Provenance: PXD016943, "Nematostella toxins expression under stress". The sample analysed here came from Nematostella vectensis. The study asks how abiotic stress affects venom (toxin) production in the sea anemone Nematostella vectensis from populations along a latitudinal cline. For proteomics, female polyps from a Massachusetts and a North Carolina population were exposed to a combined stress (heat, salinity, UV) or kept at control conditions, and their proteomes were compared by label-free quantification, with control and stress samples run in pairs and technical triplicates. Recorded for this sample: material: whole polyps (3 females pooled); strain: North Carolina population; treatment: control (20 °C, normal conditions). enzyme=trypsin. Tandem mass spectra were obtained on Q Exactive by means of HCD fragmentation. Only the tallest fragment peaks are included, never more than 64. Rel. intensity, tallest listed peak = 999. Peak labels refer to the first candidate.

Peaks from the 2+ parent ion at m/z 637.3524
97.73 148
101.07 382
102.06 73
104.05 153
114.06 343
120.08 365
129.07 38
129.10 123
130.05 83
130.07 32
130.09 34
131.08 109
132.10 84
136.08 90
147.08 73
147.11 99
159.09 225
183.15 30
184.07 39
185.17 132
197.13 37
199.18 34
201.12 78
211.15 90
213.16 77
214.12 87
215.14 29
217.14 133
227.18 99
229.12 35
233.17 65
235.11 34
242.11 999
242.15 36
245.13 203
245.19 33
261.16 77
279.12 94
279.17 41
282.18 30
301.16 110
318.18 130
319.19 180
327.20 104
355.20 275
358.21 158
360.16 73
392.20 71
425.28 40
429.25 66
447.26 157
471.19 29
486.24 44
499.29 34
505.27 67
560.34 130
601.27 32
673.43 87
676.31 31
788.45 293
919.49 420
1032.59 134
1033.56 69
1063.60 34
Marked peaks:
mz,ion
147.11,y1 +K
447.26,y4 +QTA
560.34,y5 +I
673.43,y6 +I
788.45,y7 +D
919.49,y8 +M
1032.59,y9 +I
114.06,b1 +[Acetyl]-A
242.11,b2 +Q
355.20,b3 +I
486.24,b4 +M
601.27,b5 +D
129.10,y1-H2O
130.09,y1-NH3
201.12,y2-NH3
429.25,y4-H2O
214.12,a2
327.20,a3
199.18,II-CO internal
227.18,II internal
229.12,DI internal
242.15,QI internal
360.16,IMD internal
101.07,immonium Q
104.05,immonium M
Interpretation: [Acetyl]-AQIMDIIQTAK
Reliability: 99%
Elemental formula: C55H96N14O18S | Monoisotopic mass: 1272.6748 Da | Bond coverage: 8 of 10 | Protein match: phosphatidylinositol-3,5-bisphosphate 3-phosphatase (NEMVEDRAFT_v1g235730, A7SNP0) | Organism: Nematostella vectensis | Observed mass: 1272.690 Da